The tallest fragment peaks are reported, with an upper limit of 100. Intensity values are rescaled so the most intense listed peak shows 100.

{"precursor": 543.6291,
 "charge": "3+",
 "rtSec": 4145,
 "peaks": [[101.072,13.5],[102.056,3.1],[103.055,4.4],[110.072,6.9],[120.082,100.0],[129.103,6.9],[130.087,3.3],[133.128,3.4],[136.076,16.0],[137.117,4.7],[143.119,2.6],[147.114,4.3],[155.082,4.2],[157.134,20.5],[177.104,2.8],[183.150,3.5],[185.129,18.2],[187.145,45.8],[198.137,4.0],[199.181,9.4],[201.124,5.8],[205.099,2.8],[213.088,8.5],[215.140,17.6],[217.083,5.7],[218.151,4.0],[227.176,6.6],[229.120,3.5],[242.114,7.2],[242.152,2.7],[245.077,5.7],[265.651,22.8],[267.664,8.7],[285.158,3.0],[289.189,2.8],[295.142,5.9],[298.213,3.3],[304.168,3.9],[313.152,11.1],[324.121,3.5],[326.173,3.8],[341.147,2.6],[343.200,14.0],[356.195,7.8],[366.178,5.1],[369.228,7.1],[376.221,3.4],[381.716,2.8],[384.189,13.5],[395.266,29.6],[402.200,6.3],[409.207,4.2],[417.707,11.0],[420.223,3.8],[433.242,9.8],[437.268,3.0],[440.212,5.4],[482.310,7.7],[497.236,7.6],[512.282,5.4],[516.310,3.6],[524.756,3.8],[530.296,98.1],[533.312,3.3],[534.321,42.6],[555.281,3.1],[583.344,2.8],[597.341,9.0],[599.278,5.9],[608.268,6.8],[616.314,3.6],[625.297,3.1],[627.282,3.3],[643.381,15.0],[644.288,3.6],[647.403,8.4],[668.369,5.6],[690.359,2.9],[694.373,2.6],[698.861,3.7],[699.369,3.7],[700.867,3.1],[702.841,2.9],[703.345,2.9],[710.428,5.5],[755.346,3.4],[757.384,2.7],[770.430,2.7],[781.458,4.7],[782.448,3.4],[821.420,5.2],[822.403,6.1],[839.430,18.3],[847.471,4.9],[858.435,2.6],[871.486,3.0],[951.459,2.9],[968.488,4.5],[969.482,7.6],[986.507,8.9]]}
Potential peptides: {"TIQPDLNGFIPGSAAK": "near certain"}
Modifications: none
Monoisotopic mass: 1627.8570 Da
Mass error: +5.2 ppm
Source protein: RalBP1-associated Eps domain-containing protein 1 (REPS1, Q96D71)
Protein positions: 295-310
Species: Homo sapiens
Measured neutral mass: 1627.865 Da
Order taken from the database: T1-I2, P4-D5
Peak assignments:
101.072  Imm-Q
120.082  Imm-F
129.103  y1-18
130.087  y1-17
147.114  y1
155.082  internal PG
177.104  internal GF-28
187.145  a2
201.124  y2-17
205.099  internal GF
213.088  internal PD
215.140  b2
218.151  y2
229.120  internal DL
242.114  internal PGS
242.152  internal IQ
265.651  y6^2+
285.158  internal LNG
289.189  y3
313.152  internal PGSA
326.173  b3-17
341.147  internal QPD
343.200  b3
376.221  y4
384.189  internal PGSAA
433.242  y5
497.236  internal PDLNG
512.282  y6-18
530.296  y6
555.281  b5
643.381  y7
668.369  b6
698.861  y14-18^2+
699.369  y14-18^2+ iso1
821.420  b8-18
822.403  b8-17
839.430  b8
847.471  y9
968.488  b9-18
986.507  b9

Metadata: The material is from Homo sapiens. Recorded for this sample: extract: whole proteome; method: triplex SILAC (light/medium/heavy), basic reversed-phase fractionation, Q Exactive; silac mix: light DMSO, medium lenalidomide 1 uM, heavy lenalidomide 10 uM; fraction: 14. Protease: trypsin. Precursor fragmentation: HCD.